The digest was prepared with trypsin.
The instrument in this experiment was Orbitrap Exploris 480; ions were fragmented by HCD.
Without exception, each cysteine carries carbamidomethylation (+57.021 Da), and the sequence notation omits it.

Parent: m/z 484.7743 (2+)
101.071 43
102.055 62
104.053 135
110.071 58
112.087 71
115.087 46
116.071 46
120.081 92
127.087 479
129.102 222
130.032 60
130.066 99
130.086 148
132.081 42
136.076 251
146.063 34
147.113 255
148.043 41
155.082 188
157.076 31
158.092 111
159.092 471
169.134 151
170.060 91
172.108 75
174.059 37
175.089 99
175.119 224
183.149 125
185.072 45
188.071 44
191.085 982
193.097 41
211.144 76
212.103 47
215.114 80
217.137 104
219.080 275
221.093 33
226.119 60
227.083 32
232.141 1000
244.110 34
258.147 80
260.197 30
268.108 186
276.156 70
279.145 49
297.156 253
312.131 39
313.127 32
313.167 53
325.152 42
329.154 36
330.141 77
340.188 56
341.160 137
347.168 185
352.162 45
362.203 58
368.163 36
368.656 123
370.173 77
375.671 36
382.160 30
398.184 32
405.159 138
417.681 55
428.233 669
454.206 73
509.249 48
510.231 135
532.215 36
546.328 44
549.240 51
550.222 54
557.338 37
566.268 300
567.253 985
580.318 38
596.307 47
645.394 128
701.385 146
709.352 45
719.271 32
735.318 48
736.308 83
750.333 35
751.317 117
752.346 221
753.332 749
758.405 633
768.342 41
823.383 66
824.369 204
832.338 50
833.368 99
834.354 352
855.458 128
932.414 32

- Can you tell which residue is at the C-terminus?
  Lysine [K].

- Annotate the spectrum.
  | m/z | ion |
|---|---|
| 147.11 | y1+ +K |
| 276.16 | y2+ +E |
| 701.39 | y7+ |
| 758.41 | y8+ +G |
| 855.46 | y9+ +P |
| 428.23 | y9++ |
| 211.14 | b2+ +LP |
| 129.10 | y1-H2O+ |
| 130.09 | y1-NH3+ |
| 258.15 | y2-H2O+ |
| 183.15 | a2+ |
| 102.06 | imm. E |

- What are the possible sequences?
  1) LPGGSAPLEK [0.99]
Probable second peptide in the scan: M[+15.9949]AWGYNGR/2 at m/z 485.71, with y1+ 175.12, b2+ 219.08, y2+ 232.14, b3+ 405.16, y4+ 509.25, y5+ 566.27, y6+ 752.35, y7+ 823.38